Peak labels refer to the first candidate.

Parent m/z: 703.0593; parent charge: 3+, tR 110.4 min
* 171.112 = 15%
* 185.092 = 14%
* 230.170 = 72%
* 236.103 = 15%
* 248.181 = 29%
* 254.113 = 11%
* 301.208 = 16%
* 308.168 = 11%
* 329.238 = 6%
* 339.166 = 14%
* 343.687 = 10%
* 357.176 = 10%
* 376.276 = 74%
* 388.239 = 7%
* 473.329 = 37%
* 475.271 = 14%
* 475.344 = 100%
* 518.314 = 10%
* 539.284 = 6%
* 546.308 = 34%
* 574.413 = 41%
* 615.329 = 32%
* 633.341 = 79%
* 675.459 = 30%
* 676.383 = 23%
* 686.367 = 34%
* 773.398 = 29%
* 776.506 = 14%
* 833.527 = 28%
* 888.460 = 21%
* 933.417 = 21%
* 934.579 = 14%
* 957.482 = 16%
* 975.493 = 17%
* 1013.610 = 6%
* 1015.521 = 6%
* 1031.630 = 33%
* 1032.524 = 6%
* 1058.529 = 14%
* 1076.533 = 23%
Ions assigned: 185.092: int PS | 230.170: tag ion | 301.208: b1 | 357.176: int TPTG | 376.276: y1 | 388.239: b2 | 475.271: b3 | 475.344: y2 | 518.314: a4 | 546.308: b4 | 574.413: y3 | 615.329: b5-H2O | 633.341: b5 | 675.459: y4 | 686.367: b6-H2O | 776.506: y5 | 833.527: y6 | 888.460: b8 | 934.579: y7 | 957.482: b9-H2O | 975.493: b9 | 1013.610: y8-H2O | 1031.630: y8 | 1058.529: b10-H2O | 1076.533: b10
What it could be: {"(tmt)-ASSASAPSSTPTGTTVVK(tmt)": "99%"}
Theoretical neutral mass: 2106.1574 Da; Precursor error: -0.6 ppm; Share of listed intensity explained: 76%; Bonds covered: 15 of 17; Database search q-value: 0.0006; Protein: Nuclear factor related to kappa-B-binding protein (NFRKB, Q6P4R8); Precursor neutral mass: 2106.156 Da; Order not fixed by the main ion series: A6-S8

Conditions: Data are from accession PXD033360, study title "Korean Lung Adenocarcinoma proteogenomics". In terms of species, the sample is from Homo sapiens. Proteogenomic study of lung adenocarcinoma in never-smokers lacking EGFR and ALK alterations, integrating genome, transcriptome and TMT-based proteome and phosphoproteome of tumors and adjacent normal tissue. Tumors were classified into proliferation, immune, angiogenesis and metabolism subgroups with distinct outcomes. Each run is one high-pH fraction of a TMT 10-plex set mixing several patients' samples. Peptides were produced with trypsin as the protease. Instrument = Q Exactive; fragmentation = HCD.